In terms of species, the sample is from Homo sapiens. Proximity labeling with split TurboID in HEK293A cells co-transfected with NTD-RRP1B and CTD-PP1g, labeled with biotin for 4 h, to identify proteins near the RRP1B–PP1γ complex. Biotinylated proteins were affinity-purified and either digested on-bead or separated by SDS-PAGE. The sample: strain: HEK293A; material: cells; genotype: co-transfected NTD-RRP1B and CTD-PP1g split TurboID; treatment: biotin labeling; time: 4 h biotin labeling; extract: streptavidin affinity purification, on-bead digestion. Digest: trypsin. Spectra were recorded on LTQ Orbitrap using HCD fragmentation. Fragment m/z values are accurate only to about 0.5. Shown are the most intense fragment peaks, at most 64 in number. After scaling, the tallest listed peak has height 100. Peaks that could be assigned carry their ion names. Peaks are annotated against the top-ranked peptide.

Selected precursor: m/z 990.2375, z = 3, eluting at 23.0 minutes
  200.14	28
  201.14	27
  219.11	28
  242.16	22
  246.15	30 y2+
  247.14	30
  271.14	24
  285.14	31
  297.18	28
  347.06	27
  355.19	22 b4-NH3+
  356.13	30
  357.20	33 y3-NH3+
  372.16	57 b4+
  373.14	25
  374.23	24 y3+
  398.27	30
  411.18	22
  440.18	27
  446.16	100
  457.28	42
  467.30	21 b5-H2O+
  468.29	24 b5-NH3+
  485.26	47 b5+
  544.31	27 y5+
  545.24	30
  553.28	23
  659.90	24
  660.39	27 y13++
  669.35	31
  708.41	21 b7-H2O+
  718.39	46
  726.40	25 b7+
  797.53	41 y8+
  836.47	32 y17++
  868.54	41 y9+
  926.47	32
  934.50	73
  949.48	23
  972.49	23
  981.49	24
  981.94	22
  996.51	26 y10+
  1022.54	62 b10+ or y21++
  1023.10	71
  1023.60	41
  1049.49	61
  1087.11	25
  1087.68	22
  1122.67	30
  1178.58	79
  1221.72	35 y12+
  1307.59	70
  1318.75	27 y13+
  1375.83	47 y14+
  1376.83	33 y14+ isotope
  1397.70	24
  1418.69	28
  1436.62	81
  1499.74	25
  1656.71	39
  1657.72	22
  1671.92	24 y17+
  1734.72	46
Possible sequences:
1. SLGNILQAKPTSSPAKGPPQKAGPVAVQVK [secure, 99%]
PTMs: none
Chemical formula: C132H226N38O39
Theoretical neutral mass: 2967.6869 Da
Error: +1.3 ppm
Cleavages seen: 13 of 29
Protein match: Treacle protein (TCOF1, Q13428)
Residues: 571-600
Protein's organism: Homo sapiens
Precursor neutral mass: 2967.691 Da
Residues whose order the peaks leave open: S1-N4, L6-Q7, A8-S13, P14-K16, P19-Q20, G23-V25, A26-V27, V29-K30